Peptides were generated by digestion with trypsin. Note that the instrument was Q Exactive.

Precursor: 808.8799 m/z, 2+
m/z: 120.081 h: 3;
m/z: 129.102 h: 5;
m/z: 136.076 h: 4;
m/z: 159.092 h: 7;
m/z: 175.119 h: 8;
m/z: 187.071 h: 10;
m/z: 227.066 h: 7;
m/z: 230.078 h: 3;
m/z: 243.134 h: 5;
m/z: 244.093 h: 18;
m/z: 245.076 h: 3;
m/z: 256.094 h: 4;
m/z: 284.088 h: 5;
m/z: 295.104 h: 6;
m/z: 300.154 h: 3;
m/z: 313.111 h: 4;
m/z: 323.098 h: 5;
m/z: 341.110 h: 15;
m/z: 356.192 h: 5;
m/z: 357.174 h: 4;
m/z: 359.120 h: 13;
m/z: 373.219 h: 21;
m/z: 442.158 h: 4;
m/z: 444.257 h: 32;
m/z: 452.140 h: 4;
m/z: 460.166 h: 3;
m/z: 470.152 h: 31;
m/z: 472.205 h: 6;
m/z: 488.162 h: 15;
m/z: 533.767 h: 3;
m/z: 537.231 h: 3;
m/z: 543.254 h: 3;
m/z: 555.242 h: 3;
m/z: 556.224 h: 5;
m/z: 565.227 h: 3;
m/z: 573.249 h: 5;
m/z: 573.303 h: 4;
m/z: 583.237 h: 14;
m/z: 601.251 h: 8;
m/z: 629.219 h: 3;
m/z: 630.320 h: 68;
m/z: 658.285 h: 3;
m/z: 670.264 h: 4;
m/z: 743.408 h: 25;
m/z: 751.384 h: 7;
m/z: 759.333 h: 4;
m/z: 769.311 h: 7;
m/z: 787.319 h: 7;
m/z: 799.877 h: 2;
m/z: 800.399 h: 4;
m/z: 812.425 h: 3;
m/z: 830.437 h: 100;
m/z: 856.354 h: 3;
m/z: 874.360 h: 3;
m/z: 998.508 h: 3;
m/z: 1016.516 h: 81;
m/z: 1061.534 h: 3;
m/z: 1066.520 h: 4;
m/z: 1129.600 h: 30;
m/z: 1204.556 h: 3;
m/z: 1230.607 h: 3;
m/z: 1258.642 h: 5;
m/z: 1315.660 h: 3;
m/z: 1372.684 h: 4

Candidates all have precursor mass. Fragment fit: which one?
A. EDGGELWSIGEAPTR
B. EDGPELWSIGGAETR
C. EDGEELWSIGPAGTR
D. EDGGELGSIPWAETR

It is A, EDGGELWSIGEAPTR. In terms of matched b and y ions, the counts are 18 for A, 4 for B, 4 for C and 10 for D.

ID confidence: near certain, 99%
Identified fragments: y(1) (175.12) | y(3) (373.22) | y(4) (444.26) | y(5) (573.30) | y(6) (630.32) | y(7) (743.41) | y(8) (830.44) | y(9) (1016.52) | y(10) (1129.60) | y(11) (1258.64) | y(12) (1315.66) | y(13) (1372.68) | b(2) (245.08) | b(4) (359.12) | b(5) (488.16) | b(6) (601.25) | b(7) (787.32) | b(8) (874.36) | y(3)-NH3 (356.19) | y(8)-H2O (812.43) | y(9)-H2O (998.51) | b(2)-H2O (227.07) | b(3)-H2O (284.09) | b(4)-H2O (341.11) | b(5)-H2O (470.15) | b(6)-H2O (583.24) | b(7)-H2O (769.31) | b(8)-H2O (856.35) | a(5) (460.17) | a(6) (573.25) | a(7) (759.33) | precursor-H2O++ (799.88) | GE internal (187.07) | DGG internal (230.08) | EL internal (243.13) | GGE internal (244.09) | GEL internal (300.15) | GGEL internal (357.17) | immonium W (159.09)